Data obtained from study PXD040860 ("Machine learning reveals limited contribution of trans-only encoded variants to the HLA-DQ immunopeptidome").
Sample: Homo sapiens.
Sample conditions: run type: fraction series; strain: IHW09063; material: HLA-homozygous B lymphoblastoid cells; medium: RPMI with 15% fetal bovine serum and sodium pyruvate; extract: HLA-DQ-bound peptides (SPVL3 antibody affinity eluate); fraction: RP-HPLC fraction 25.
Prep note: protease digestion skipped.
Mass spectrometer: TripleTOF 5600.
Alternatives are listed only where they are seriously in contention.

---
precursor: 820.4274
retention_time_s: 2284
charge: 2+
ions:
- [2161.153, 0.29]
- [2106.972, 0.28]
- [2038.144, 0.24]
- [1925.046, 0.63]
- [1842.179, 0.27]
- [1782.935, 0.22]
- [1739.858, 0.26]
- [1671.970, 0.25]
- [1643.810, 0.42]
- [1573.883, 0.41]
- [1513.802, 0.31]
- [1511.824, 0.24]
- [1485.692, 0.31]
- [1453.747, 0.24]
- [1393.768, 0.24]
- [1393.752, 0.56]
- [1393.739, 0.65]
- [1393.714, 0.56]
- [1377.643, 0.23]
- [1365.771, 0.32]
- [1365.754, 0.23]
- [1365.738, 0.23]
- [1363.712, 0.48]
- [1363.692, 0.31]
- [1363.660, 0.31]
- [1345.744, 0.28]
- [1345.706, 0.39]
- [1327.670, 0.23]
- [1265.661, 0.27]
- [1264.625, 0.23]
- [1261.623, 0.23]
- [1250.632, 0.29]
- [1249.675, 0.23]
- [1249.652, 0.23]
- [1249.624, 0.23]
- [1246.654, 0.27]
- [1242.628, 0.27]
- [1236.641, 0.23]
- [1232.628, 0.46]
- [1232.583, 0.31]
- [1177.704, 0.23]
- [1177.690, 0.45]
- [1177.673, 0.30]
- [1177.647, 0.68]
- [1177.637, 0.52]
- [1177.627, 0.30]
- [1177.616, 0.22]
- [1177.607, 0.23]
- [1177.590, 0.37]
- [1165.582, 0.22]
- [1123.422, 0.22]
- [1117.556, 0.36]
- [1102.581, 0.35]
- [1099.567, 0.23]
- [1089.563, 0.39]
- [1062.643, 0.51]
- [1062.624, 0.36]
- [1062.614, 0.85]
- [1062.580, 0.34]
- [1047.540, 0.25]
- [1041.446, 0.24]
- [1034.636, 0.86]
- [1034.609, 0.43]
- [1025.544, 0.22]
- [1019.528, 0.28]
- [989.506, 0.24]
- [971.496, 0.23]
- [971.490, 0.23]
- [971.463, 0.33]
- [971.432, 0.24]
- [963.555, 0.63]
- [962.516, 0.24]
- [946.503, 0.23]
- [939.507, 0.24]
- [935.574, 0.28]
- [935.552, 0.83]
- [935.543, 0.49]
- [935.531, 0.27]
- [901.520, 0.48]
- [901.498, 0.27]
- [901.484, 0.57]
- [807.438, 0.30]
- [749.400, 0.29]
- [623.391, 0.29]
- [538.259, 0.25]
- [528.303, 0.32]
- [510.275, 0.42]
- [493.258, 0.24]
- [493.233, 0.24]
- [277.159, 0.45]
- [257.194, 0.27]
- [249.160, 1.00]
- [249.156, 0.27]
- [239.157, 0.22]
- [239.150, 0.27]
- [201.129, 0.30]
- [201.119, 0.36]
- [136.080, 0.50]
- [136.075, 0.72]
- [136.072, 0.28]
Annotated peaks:
m/z 989.506: y(9)+
m/z 1102.581: y(10)+ +I
m/z 1249.652: y(11)+ +F
m/z 1363.692: y(12)+ +N
m/z 277.159: b(2)+ +YL
m/z 538.259: b(4)+ +NF
m/z 807.438: b(6)+ +IR
m/z 963.555: b(8)+ +GV
m/z 1062.614: b(9)+ +V
m/z 1177.637: b(10)+ +D
m/z 1264.625: b(11)+ +S
m/z 1393.714: b(12)+ +E
m/z 971.490: y(9)-H2O+
m/z 1232.628: y(11)-NH3+
m/z 1345.706: y(12)-H2O+
m/z 946.503: b(8)-NH3+
m/z 1246.654: b(11)-H2O+
m/z 249.160: a(2)+
m/z 510.275: a(4)+
m/z 935.552: a(8)+
m/z 1034.609: a(9)+
m/z 1365.738: a(12)+
m/z 136.075: imm(Y)
Candidate sequences: {"YLNFIRGVVDSEDL": 0.99}
Molecular formula: C74H114N18O24; Mass error: +9.1 ppm; Backbone bonds with an ion: 10 of 13; Observed mass: 1638.840 Da